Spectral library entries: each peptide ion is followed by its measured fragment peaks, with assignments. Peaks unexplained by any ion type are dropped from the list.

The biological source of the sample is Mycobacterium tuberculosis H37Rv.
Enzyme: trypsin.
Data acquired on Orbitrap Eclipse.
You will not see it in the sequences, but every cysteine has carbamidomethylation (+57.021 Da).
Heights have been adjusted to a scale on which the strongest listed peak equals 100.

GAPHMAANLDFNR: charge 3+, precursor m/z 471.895
110.072,8.2 (Imm-H) | 120.081,17.5 (Imm-F) | 158.093,6.5 (y1-NH3) | 175.120,31.3 (y1)
207.125,8.1 (int. PH-CO) | 235.119,33.8 (int. PH) | 272.136,13.0 (y2-NH3) | 289.163,15.3 (y2)
366.161,9.3 (int. PHM) | 418.221,7.6 (y3-H2O) | 419.206,6.8 (y3-NH3) | 436.232,99.1 (y3)
494.220,12.6 (b5) | 551.260,100.0 (y4) | 565.257,20.3 (b6) | 622.279,16.0 (int. PHMAAN)
636.295,21.3 (b7) | 664.343,22.9 (y5) | 750.337,30.3 (b8) | 778.388,7.6 (y6)
1034.469,8.6 (y9-NH3)
Match probability: 99%

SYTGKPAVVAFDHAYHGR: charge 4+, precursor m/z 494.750
110.071,20.5 (Imm-H) | 120.081,52.6 (Imm-F) | 136.076,44.2 (Imm-Y) | 169.098,15.6 (int. PA)
175.119,29.3 (y1) | 186.123,19.6 (int. GK) | 223.108,100.0 (a2) | 268.166,23.8 (int. PAV)
370.682,33.6 (y6²⁺) | 501.734,18.8 (y8²⁺) | 532.264,29.9 (y4) | 537.249,25.0 (y9²⁺)
586.781,25.6 (y10²⁺) | 603.305,28.4 (y5) | 636.319,15.7 (y11²⁺) | 720.367,27.6 (y13²⁺)
720.865,38.9 (y13²⁺+i) | 740.368,28.2 (y6) | 855.393,19.6 (y7) | 1002.462,21.4 (y8)
1073.499,20.0 (y9)
Match probability: 99%

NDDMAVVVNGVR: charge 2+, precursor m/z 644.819
175.119,100.0 (y1) | 230.077,52.2 (b2) | 345.105,55.8 (b3) | 544.320,35.7 (y5)
742.459,79.7 (y7) | 813.493,93.8 (y8) | 1059.565,30.9 (y10)
Match probability: 99%

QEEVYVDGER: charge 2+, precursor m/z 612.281
136.076,21.6 (Imm-Y) | 175.119,22.2 (y1) | 240.099,17.3 (b2-H2O) | 241.083,30.4 (b2-NH3)
361.184,53.6 (y3) | 369.143,15.4 (b3-H2O) | 370.126,19.3 (b3-NH3) | 387.155,10.7 (b3)
468.211,12.4 (b4-H2O) | 469.195,14.1 (b4-NH3) | 476.211,25.9 (y4) | 575.281,49.0 (y5)
603.281,66.9 (parent-H2O²⁺) | 738.343,100.0 (y6) | 837.403,13.1 (y7) | 966.451,49.0 (y8)
Match probability: 99%

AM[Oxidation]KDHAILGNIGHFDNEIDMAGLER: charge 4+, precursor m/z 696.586
120.080,5.7 (Imm-F) | 175.118,12.2 (y1) | 219.079,8.9 (b2) | 335.653,17.0 (b6²⁺)
392.195,20.8 (b7²⁺) | 417.245,6.0 (y3) | 448.737,7.2 (b8²⁺) | 474.267,63.9 (y4)
545.305,64.8 (y5) | 584.283,7.5 (b16³⁺) | 606.301,5.8 (b6-CH4SO) | 627.297,12.3 (b17³⁺)
670.300,10.8 (b6) | 676.345,46.8 (y6) | 687.847,5.8 (b13²⁺) | 703.333,6.3 (b19³⁺)
783.384,10.5 (b7) | 791.373,100.0 (y7) | 818.898,8.1 (b15²⁺) | 875.925,17.7 (b16²⁺)
931.933,12.3 (b17-NH3²⁺) | 940.443,71.6 (b17²⁺) | 944.435,15.5 (y17²⁺) | 1000.979,14.0 (y18²⁺)
1054.498,35.5 (b19²⁺)
Match probability: 99%